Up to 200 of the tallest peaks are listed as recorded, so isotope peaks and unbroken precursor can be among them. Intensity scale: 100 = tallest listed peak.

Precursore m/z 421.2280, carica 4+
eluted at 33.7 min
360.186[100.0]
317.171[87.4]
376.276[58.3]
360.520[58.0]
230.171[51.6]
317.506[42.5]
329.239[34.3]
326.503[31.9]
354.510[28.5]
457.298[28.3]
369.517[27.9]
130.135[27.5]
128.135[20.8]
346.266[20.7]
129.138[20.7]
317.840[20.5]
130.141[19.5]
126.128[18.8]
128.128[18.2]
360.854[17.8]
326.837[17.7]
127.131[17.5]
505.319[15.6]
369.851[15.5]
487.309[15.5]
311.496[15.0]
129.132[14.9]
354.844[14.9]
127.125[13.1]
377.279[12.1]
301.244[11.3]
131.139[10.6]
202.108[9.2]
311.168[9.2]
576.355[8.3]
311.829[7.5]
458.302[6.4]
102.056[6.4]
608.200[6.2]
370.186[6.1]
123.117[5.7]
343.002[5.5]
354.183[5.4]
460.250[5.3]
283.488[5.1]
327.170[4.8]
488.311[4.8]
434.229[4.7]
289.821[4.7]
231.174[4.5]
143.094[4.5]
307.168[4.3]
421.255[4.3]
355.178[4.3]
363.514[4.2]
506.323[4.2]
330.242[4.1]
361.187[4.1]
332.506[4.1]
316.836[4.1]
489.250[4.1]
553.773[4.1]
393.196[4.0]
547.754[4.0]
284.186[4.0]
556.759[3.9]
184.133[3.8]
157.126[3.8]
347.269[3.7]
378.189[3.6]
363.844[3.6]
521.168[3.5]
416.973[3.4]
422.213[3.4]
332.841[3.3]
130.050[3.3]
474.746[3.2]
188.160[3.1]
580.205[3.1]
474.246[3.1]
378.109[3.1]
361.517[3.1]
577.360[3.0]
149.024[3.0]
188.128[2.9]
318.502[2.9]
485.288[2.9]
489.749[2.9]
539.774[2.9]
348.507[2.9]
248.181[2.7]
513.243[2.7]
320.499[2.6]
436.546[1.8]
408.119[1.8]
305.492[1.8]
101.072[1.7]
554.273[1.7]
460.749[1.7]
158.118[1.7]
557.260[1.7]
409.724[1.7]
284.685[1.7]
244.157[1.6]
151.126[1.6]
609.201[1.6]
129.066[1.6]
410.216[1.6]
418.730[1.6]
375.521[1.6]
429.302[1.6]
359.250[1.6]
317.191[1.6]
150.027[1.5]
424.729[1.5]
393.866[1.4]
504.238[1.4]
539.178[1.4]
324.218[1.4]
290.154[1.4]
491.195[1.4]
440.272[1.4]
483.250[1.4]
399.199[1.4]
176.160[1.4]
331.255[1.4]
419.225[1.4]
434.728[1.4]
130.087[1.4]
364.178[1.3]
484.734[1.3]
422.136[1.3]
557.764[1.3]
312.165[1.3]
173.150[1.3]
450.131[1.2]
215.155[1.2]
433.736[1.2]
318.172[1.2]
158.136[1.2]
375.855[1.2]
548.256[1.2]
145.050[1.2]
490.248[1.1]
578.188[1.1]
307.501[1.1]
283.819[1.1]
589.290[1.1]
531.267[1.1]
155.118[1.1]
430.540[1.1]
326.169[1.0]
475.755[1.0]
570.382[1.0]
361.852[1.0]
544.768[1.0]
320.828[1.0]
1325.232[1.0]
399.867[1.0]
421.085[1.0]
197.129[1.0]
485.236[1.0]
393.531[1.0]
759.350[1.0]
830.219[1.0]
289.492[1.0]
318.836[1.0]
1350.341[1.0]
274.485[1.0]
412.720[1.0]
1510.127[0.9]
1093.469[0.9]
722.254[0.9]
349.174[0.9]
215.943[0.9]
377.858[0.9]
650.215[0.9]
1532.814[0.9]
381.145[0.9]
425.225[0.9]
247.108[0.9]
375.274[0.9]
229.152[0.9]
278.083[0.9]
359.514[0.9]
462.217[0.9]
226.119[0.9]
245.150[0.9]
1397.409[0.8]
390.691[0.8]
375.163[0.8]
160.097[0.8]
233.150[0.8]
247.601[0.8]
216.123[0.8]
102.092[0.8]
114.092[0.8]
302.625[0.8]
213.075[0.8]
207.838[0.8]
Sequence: (+229.16)-VQLSGPQEAEK(+229.16) with a calcium ion in place of two protons (+37.947 Da); the site is not settled - 0.90
Protein: COP9 signalosome complex subunit 3 (Cops3, O88543); Location: 326-336; Measured neutral mass: 1680.883 Da
Peak identities: 101.072 = imm(Q), 102.056 = imm(E), 126.128 = tag reporter, 127.125 = tag reporter, 127.131 = tag reporter, 128.128 = tag reporter, 128.135 = tag reporter, 129.132 = tag reporter, 129.138 = tag reporter, 130.135 = tag reporter, 130.141 = tag reporter, 131.139 = tag reporter, 230.171 = whole tag, 231.174 = whole tag isotope, 244.157 = y_2-H2O++, 301.244 = a_1, 329.239 = b_1, 330.242 = b_1 isotope, 359.250 = y_1-NH3, 376.276 = y_1, 377.279 = y_1 isotope, 416.973 = prec-NH3++++, 429.302 = a_2, 440.272 = b_2-NH3, 450.131 = GPQE(+37.95) internal, 457.298 = b_2, 458.302 = b_2 isotope, 484.734 = y_6++, 485.236 = y_6++ isotope, 487.309 = y_2-H2O, 488.311 = y_2-H2O isotope, 504.238 = y_7-H2O++, 505.319 = y_2, 506.323 = y_2 isotope, 513.243 = y_7++, 547.754 = y_8-H2O++, 548.256 = y_8-H2O++ isotope, 556.759 = y_8++, 557.260 = y_8++ isotope, 557.764 = y_8++ 2nd isotope, 570.382 = b_3, 576.355 = y_3, 577.360 = y_3 isotope

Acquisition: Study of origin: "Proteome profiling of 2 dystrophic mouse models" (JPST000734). Sample organism: Mus musculus. Sample details: strain: C57BL/6 background; material: tibialis anterior muscle; health: mixed: healthy and Duchenne muscular dystrophy models; time: 80 weeks of age; multiplexed genotypes: wild type, mdx, mdx52 (3 mice each); fraction: IEF fraction 60. The digest was prepared with trypsin. MS/MS on Q Exactive, fragmentation by HCD.